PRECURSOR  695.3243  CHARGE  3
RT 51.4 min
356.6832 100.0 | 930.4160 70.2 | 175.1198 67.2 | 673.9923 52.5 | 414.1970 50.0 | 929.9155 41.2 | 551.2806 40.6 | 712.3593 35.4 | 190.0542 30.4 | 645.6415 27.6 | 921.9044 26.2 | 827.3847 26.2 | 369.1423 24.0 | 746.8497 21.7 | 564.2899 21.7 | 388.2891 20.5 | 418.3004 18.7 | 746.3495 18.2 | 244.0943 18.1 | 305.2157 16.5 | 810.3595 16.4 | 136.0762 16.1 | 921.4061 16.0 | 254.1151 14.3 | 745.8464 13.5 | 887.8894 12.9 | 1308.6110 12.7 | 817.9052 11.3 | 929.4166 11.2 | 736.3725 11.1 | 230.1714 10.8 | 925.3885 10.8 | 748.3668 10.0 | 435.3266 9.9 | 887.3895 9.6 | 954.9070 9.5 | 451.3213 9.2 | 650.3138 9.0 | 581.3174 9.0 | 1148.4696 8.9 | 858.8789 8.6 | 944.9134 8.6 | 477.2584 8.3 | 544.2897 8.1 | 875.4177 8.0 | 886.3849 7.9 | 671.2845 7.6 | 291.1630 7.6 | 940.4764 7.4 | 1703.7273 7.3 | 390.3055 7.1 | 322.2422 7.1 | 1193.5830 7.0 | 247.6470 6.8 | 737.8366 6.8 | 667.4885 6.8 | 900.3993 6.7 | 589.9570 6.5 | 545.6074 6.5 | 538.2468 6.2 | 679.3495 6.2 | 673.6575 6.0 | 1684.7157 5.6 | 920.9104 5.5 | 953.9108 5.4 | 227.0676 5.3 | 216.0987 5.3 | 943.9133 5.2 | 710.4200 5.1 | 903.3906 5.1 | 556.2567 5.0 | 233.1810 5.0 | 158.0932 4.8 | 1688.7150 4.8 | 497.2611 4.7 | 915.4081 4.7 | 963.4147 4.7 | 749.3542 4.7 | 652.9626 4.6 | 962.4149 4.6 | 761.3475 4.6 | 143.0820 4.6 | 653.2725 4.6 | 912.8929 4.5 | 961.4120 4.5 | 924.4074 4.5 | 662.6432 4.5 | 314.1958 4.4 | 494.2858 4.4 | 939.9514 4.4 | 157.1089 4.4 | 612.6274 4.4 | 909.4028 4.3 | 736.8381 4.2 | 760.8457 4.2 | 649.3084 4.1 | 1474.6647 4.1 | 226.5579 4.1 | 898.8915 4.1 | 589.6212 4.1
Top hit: [Acetyl]-M[Oxidation]QDYNK[TMTpro]DDMSYRR - 0.99
Modifications: acetylation on the N-terminus, oxidation on M1 and a TMTpro tag on K6
Bonds covered: 8 of 12
From protein: LIM domain only 7 (Lmo7, A0AAQ4VMW3)
Residues: 234-246
Labelled peaks: 136.0762 -> Y immonium, 157.1089 -> y1-H2O, 158.0932 -> y1-NH3, 175.1198 -> y1, 190.0542 -> b1, 247.6470 -> y3^2, 254.1151 -> b2-CH4SO, 291.1630 -> y4^2, 305.2157 -> tag ion, 314.1958 -> y2-NH3, 356.6832 -> y5^2, 369.1423 -> b3-CH4SO, 414.1970 -> y6^2, 477.2584 -> y3-NH3, 494.2858 -> y3, 538.2468 -> MSYR internal, 551.2806 -> y10^3, 564.2899 -> y4-NH3, 581.3174 -> y4, 589.6212 -> y11^3, 589.9570 -> y11^3 iso1, 673.9923 -> precursor-CH4SO^3, 679.3495 -> y8-NH3^2, 710.4200 -> YNK[TMTpro] internal, 712.3593 -> y5, 736.3725 -> y9-NH3^2, 810.3595 -> y6-NH3, 817.9052 -> y10-NH3^2, 827.3847 -> y6, 875.4177 -> y11-NH3^2, 924.4074 -> y7-H2O, 925.3885 -> y7-NH3, 1193.5830 -> b7-CH4SO, 1308.6110 -> b8-CH4SO

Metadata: This one is from Mus musculus. Experimental condition: run type: fraction series; material: hippocampus; fraction: 27. Cleavage enzyme: trypsin. How were the spectra acquired? On Orbitrap Exploris 480, using HCD.